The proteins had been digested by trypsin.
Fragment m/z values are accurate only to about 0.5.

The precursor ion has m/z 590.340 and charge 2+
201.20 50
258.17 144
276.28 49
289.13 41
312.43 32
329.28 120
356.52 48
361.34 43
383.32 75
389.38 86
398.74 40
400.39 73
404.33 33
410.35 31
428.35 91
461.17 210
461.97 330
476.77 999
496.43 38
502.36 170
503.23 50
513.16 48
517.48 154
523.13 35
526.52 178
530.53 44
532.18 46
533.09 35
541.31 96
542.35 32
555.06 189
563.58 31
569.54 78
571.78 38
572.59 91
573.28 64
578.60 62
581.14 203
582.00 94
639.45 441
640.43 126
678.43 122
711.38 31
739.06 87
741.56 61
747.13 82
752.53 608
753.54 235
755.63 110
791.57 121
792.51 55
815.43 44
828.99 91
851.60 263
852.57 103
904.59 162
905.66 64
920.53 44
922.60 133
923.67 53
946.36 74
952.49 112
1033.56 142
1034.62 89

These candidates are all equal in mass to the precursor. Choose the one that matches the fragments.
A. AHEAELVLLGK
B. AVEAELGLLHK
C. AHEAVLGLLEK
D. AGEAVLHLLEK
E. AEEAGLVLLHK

Chosen: D (AGEAVLHLLEK). The counts of b and y ions that match are 3 for A, 3 for B, 9 for C, 19 for D and 5 for E.

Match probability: 0.99
Ion assignments:
| m/z | ion |
|---|---|
| 276.28 | y2 |
| 389.38 | y3 |
| 502.36 | y4 |
| 639.45 | y5 |
| 752.53 | y6 |
| 851.60 | y7 |
| 922.60 | y8 |
| 461.97 | y8++ |
| 526.52 | y9++ |
| 555.06 | y10++ |
| 258.17 | b3 |
| 329.28 | b4 |
| 428.35 | b5 |
| 541.31 | b6 |
| 678.43 | b7 |
| 791.57 | b8 |
| 904.59 | b9 |
| 1033.56 | b10 |
| 410.35 | b5-H2O |
| 517.48 | b10++ or y9-H2O++ |
| 503.23 | y4 iso1 |
| 542.35 | b6 iso1 |
| 640.43 | y5 iso1 |
| 753.54 | y6 iso1 |
| 792.51 | b8 iso1 |
| 852.57 | y7 iso1 |
| 923.67 | y8 iso1 |